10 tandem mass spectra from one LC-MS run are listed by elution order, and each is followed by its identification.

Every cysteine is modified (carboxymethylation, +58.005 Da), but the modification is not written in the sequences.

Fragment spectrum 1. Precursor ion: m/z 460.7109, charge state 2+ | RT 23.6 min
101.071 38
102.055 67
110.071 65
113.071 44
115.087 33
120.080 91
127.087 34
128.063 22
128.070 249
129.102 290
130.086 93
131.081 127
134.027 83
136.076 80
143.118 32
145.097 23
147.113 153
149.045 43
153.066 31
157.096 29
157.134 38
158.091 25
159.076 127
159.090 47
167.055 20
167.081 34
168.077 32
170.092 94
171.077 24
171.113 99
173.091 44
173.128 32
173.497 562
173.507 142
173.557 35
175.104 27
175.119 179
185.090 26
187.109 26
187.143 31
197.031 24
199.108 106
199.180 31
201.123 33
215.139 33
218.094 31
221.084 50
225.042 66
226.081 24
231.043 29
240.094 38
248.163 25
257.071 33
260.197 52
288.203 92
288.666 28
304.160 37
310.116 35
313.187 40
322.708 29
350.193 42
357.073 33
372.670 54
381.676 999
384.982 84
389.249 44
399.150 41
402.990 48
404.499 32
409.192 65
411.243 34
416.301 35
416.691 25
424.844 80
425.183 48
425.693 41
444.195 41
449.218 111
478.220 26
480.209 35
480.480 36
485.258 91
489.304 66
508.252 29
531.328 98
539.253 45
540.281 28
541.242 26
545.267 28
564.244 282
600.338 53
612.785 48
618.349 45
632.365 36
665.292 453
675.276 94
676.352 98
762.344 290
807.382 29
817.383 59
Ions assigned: 175.119 y1 +R | 288.203 y2 +I | 449.218 y3 +C | 564.244 y4 +D | 665.292 y5 +T | 762.344 y6 +P | 381.676 y6 2+ | 159.076 b2 +AS | 158.091 y1-NH3 | 372.670 y6-H2O 2+ | 131.081 a2
Best candidate: ASPTDCIR, probability 99%
PTMs: only the fixed ones; Precursor mass error: +0.3 ppm

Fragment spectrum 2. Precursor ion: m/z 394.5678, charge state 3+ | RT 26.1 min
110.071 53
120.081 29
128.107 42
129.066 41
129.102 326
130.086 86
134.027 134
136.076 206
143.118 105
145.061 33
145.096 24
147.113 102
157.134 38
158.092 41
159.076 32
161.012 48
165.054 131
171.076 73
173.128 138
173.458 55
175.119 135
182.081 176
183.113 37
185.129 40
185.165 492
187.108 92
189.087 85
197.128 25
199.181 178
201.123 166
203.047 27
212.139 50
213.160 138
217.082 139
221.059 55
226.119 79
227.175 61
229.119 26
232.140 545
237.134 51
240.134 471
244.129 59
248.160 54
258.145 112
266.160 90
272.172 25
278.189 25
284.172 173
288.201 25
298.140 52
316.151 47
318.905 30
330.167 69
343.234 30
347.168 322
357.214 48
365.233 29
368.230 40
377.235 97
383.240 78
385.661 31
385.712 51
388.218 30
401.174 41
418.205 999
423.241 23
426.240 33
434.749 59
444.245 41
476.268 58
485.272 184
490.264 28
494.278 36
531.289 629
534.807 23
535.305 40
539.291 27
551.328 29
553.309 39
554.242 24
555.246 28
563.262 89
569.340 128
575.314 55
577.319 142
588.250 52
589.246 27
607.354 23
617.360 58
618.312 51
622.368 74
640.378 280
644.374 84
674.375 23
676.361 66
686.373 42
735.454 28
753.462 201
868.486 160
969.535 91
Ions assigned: 147.113 y1 +K | 868.486 y7 | 434.749 y7 2+ | 969.535 y8 +T | 485.272 y8 2+ | 534.807 y9 2+ +V | 213.160 b2 +IV | 129.102 y1-H2O | 130.086 y1-NH3 | 357.214 y6-H2O 2+ | 426.240 y7-NH3 2+ | 476.268 y8-H2O 2+ | 185.165 a2 | 110.071 imm H
Best candidate: IVTHKDDLIK, probability 90%
PTMs: none; Precursor mass error: -0.0 ppm

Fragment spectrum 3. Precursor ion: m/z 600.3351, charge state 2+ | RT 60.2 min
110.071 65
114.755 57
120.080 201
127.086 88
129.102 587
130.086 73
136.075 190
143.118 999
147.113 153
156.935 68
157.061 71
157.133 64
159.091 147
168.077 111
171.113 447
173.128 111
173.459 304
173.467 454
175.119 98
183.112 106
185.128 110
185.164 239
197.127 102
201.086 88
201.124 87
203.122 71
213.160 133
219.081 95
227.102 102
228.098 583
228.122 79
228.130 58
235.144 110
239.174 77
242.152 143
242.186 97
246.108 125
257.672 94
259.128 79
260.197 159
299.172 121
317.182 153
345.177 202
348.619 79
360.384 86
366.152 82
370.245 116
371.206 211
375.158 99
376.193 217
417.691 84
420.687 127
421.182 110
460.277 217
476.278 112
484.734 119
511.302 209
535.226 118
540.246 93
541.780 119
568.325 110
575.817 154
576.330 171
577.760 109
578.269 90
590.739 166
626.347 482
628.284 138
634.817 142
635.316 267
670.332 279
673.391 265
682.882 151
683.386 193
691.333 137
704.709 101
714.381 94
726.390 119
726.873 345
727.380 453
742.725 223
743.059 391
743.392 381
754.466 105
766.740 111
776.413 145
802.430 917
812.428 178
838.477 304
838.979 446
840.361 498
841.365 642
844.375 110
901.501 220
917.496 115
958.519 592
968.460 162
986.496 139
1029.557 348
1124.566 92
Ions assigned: 147.113 y1 +K | 260.197 y2 +L | 460.277 y4 +AE | 673.391 y6 +NV | 802.430 y7 +E | 901.501 y8 +V | 958.519 y9 +G | 1029.557 y10 +A | 171.113 b2 +GL | 242.152 b3 +A | 299.172 b4 +G | 129.102 y1-H2O | 130.086 y1-NH3 | 242.186 y2-H2O | 143.118 a2
Best candidate: GLAGVENVAELK, probability 99%
PTMs: none; Precursor mass error: -0.1 ppm

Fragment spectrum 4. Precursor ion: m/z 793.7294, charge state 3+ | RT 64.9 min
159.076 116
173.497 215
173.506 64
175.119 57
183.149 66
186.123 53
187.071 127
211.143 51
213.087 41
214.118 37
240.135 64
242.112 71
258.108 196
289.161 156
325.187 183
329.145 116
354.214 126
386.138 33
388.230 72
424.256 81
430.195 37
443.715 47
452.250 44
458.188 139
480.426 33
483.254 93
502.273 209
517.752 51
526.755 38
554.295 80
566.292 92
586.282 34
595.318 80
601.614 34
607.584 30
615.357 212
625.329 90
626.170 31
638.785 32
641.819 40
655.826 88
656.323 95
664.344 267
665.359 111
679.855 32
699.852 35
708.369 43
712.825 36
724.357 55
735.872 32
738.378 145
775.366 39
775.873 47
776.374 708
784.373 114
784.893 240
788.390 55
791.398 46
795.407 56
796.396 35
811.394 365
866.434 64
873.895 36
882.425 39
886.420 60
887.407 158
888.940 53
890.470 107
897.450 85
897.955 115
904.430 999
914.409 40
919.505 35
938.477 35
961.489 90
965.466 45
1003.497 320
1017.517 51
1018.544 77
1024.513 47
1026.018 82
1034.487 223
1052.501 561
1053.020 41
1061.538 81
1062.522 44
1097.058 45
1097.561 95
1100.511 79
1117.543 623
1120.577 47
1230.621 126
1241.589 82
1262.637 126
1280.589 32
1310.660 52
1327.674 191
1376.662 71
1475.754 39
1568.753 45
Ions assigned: 175.119 y1 +R | 289.161 y2 +N | 388.230 y3 +V | 502.273 y4 +N | 615.357 y5 +L | 776.374 y6 +C | 904.430 y7 +Q | 1003.497 y8 +V | 1117.543 y9 +N | 1230.621 y10 +L | 1327.674 y11 +P | 664.344 y11 2+ | 784.893 y14 2+ +PGS | 897.450 y17 2+ +PGA | 961.489 y18 2+ +K | 1026.018 y19 2+ +E | 1061.538 y20 2+ +A | 1097.058 y21 2+ +A | 187.071 b2 +DA | 258.108 b3 +A | 329.145 b4 +A | 458.188 b5 +E | 586.282 b6 +K | 811.394 b9 +PGA | 965.466 b11 +PG | 1052.501 b12 +S | 526.755 b12 2+ | 1262.637 b14 +PL | 1475.754 b16 +NV | 738.378 b16 2+ | 887.407 y7-NH3 | 1100.511 y9-NH3 | 1310.660 y11-NH3 | 655.826 y11-NH3 2+ | 888.940 y17-NH3 2+ | 1053.020 y20-NH3 2+ | 1034.487 b12-H2O | 517.752 b12-H2O 2+ | 159.076 a2 | 430.195 a5 | 183.149 internal PL-CO | 186.123 internal NV-CO | 211.143 internal PL | 214.118 internal NV | 242.112 internal PGS | 325.187 internal PLN | 354.214 internal KPGA | 424.256 internal PLNV | 452.250 internal PGSPL | 566.292 internal PGSPLN | 656.323 y11-NH3 2+ M+1 | 897.955 y17 2+ M+1 | 1097.561 y21 2+ M+1
Best candidate: DAAAEKPGAPGSPLNVQCLNVNR, probability 99%
PTMs: only the fixed ones; Precursor mass error: +0.6 ppm

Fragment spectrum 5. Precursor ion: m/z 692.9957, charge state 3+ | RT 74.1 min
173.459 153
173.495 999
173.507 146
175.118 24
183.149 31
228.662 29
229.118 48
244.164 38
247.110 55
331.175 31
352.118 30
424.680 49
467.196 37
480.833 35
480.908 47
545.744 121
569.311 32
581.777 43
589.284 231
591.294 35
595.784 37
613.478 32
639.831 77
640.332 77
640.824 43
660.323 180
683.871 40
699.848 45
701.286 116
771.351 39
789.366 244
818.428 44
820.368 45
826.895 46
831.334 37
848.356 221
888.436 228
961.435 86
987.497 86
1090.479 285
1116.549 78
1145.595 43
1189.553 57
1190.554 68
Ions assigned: 589.284 y5 | 660.323 y6 +A | 789.366 y7 +E | 888.436 y8 +V | 987.497 y9 +V | 1116.549 y10 +E | 701.286 b6 | 848.356 b7 +F | 424.680 b7 2+ | 961.435 b8 +L | 1090.479 b9 +E | 545.744 b9 2+ | 1189.553 b10 +V | 771.351 y7-H2O | 831.334 b7-NH3 | 229.118 internal EV | 1190.554 b10 M+1
Best candidate: REGDDQFLEVVEAPEDTK, probability 90%
PTMs: none; Precursor mass error: +0.3 ppm

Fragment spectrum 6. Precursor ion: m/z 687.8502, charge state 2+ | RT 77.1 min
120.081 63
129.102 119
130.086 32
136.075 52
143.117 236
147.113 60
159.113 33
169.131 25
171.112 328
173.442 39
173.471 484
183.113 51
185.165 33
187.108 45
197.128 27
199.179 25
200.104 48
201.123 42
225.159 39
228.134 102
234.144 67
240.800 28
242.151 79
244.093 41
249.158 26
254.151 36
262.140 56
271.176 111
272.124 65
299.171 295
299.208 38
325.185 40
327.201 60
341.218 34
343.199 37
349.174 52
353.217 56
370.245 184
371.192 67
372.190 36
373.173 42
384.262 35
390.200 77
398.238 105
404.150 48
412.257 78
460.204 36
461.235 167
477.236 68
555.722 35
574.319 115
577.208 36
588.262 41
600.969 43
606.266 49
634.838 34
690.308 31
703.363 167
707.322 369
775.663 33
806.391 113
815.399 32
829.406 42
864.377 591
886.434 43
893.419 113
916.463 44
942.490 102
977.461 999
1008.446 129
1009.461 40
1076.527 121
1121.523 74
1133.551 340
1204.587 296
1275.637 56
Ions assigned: 147.113 y1 +K | 262.140 y2 +D | 390.200 y3 +Q | 461.235 y4 +A | 574.319 y5 +L | 703.363 y6 +E | 864.377 y7 +C | 977.461 y8 +L | 1076.527 y9 +V | 1133.551 y10 +G | 1204.587 y11 +A | 1275.637 y12 +A | 171.112 b2 +VA | 242.151 b3 +A | 299.171 b4 +G | 398.238 b5 +V | 129.102 y1-H2O | 130.086 y1-NH3 | 372.190 y3-H2O | 373.173 y3-NH3 | 143.117 a2 | 271.176 a4 | 370.245 a5 | 200.104 internal AQ | 228.134 internal AGV | 244.093 internal QD | 341.218 internal AGVL | 404.150 internal LCE
Best candidate: VAAGVLCELAQDK, probability 99%
PTMs: only the fixed ones; Precursor mass error: -0.2 ppm
Another precursor seems to contribute: VDGVVQSSGILDSVTEQDSK [z=3] - 234.144 y2 | 272.124 b3 | 349.174 y3 | 371.192 b4 | 707.322 y6 | 806.391 y7 | 829.406 b9 | 893.419 y8 | 942.490 b10 | 1008.446 y9

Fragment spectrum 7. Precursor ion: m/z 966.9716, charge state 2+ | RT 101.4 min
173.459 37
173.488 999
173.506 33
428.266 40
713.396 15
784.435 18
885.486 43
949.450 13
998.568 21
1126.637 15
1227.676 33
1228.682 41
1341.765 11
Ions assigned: 428.266 y4 | 713.396 y7 +GLD | 784.435 y8 +A | 885.486 y9 +T | 998.568 y10 +I | 1126.637 y11 +Q | 1227.676 y12 +T | 1228.682 y12 M+1
Best candidate: ACGDSTLTQITAGLDPVGR, probability 90%
PTMs: only the fixed ones; Precursor mass error: +1.4 ppm

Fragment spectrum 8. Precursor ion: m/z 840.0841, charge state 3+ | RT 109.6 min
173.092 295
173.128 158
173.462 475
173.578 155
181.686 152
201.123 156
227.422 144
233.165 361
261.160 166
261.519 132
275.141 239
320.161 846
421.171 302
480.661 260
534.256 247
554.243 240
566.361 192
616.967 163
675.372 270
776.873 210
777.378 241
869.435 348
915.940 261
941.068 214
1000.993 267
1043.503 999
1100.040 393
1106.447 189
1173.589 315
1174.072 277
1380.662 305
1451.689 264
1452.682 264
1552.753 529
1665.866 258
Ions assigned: 675.372 y6 | 1380.662 y12 | 1451.689 y13 +A | 1552.753 y14 +T | 776.873 y14 2+ | 1665.866 y15 +I | 1043.503 y19 2+ | 1100.040 y20 2+ +I | 1173.589 y21 2+ +F | 173.092 b2 +TA | 320.161 b3 +F | 173.128 internal IS-CO | 201.123 internal IS | 233.165 internal FI-CO | 261.160 internal FI | 421.171 internal SDFA | 777.378 y14 2+ M+1 | 1452.682 y13 M+1
Best candidate: TAFISDFAITADENTFVGDIKDK, probability 90%
PTMs: none; Precursor mass error: +1.2 ppm

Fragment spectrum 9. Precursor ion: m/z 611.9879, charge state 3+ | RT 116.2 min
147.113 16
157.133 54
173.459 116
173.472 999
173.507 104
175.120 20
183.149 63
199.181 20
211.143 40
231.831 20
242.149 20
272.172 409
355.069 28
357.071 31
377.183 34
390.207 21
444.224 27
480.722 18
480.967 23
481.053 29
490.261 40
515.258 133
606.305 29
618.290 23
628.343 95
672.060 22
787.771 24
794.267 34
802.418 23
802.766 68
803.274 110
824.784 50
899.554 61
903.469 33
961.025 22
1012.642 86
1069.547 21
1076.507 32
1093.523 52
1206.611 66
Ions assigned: 175.120 y1 +R | 272.172 y2 +P | 444.224 y4 +GD | 515.258 y5 +A | 628.343 y6 +I | 377.183 b4 | 1093.523 b11 | 1206.611 b12 +L | 802.418 y15-NH3 2+ | 1076.507 b11-NH3 | 242.149 internal IAG
Best candidate: VGGYVLGEFGNLIAGDPR, probability 90%
PTMs: none; Precursor mass error: -0.1 ppm

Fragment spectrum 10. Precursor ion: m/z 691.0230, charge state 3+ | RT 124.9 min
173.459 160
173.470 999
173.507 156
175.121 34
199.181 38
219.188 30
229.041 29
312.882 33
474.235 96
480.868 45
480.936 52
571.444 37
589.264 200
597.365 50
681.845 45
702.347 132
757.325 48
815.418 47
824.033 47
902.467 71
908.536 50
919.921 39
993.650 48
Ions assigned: 175.121 y1 +R | 474.235 y4 +SPD | 589.264 y5 +D | 702.347 y6 +L | 902.467 y8 +SL | 597.365 b5 | 199.181 a2
Best candidate: LLQEILENSESLLDSPDR, probability 90%
PTMs: none; Precursor mass error: -0.4 ppm

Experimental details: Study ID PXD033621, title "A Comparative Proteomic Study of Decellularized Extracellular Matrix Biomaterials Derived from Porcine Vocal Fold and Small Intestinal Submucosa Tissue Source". Sampled organism(s): Sus scrofa. The sample: material: vocal fold; treatment: native (not decellularized). Proteins were subjected to digestion with trypsin. Run on Orbitrap Fusion.